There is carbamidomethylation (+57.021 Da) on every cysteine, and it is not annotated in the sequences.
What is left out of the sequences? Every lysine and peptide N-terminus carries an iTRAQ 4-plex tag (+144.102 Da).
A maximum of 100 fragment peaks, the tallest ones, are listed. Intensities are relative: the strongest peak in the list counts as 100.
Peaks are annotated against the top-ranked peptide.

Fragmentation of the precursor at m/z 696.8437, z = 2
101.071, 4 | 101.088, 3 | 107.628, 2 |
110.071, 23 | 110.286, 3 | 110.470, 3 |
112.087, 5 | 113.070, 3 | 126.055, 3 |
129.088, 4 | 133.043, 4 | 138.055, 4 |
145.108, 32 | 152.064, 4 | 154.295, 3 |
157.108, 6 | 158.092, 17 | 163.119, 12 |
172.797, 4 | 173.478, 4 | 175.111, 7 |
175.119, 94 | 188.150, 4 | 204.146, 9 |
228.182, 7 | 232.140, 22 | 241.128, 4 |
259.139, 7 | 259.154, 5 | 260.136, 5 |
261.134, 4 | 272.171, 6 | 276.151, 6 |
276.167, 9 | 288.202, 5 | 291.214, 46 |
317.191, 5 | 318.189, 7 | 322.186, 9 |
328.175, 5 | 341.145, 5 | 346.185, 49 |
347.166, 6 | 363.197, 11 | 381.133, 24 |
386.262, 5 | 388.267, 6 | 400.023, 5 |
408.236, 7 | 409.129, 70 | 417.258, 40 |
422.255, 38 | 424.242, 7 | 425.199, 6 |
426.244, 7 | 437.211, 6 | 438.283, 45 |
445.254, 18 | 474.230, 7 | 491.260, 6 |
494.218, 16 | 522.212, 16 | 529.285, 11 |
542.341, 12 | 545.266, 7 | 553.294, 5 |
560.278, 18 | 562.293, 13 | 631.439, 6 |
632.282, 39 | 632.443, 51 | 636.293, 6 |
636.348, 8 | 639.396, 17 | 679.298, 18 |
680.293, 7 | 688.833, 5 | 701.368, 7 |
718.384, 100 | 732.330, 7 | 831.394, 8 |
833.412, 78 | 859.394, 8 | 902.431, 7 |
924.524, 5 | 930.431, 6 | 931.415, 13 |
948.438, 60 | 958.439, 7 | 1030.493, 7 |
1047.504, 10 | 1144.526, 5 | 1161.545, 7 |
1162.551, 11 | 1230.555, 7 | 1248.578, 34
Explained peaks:
y1 175.119
y2 276.167
y3 363.197
y4 491.260
y5 562.293
y7 718.384
y8 833.412
y9 948.438
y10 1047.504
y11 1161.545
b1 232.140
b2 346.185
b3 445.254
b4 560.278
b6 732.330
b7 831.394
b8 902.431
b9 1030.493
y1-H2O 157.108
y1-NH3 158.092
y2-NH3 259.139
y4-NH3 474.230
y5-NH3 545.266
y7-NH3 701.368
y9-H2O 930.431
y9-NH3 931.415
y11-NH3 1144.526
b2-H2O 328.175
a1 204.146
a2 318.189
a3 417.258
Imm-Q 101.071
Imm-R-NH3 112.087
intact tag 145.108
Putative peptide: SNVN[Deamidated]DGVAQSTR (99%)
Formula: C52[13C]3H93N18[15N]O23
Precursor mass error: -2.5 ppm
Intensity explained: 49%
Cleavages seen: 11 of 11
Protein match: Triosephosphate isomerase (Tpi1, P17751)
Location: 195-206
Protein's organism: Mus musculus
Order taken from the database: none

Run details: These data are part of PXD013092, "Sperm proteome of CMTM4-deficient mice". organism=Mus musculus. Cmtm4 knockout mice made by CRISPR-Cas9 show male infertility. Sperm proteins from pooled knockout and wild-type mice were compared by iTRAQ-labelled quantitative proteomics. Sample details: material: sperm; itraq mix: Cmtm4 knockout and wild type. Digestion was done with trypsin. Instrument used: Q Exactive.